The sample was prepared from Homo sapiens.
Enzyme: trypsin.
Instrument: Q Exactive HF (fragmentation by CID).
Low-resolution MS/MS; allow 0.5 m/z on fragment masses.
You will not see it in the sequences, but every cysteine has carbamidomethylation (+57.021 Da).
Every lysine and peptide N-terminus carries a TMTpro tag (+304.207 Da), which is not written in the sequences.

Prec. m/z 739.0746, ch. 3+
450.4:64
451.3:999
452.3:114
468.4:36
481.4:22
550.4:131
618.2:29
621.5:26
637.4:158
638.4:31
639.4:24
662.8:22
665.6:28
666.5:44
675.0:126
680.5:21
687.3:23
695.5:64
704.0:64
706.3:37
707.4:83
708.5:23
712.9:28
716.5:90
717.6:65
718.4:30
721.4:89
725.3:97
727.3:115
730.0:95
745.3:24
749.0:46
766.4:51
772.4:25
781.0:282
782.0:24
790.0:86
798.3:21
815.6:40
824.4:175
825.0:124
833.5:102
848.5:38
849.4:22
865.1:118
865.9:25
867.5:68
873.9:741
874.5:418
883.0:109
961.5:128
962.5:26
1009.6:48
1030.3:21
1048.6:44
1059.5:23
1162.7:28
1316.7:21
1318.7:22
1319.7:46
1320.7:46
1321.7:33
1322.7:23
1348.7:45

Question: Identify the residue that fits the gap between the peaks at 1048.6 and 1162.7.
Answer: They sit 114.1 apart, and that matches asparagine (N) (residue mass 114.0).

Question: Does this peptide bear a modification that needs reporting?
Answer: Nope.

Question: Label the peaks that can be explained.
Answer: 451.3 [y1 +K], 550.4 [y2 +V], 637.4 [y3 +S], 766.4 [y4 +E], 867.5 [y5 +T], 848.5 [b6], 961.5 [b7 +L], 1048.6 [b8 +S], 1162.7 [b9 +N], 1348.7 [b11 +GE], 675.0 [b11^2], 725.3 [b12^2 +T], 790.0 [b13^2 +E], 833.5 [b14^2 +S], 883.0 [b15^2 +V], 781.0 [b13-H2O^2], 824.4 [b14-H2O^2], 873.9 [b15-H2O^2], 716.5 [b12-H2O^2 or b5-H2O], 452.3 [y1 iso1], 638.4 [y3 iso1], 962.5 [b7 iso1]

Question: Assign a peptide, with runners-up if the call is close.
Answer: AASSLNLSNGETESVK, probability 99%

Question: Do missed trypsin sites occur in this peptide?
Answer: Missed cleavages: none.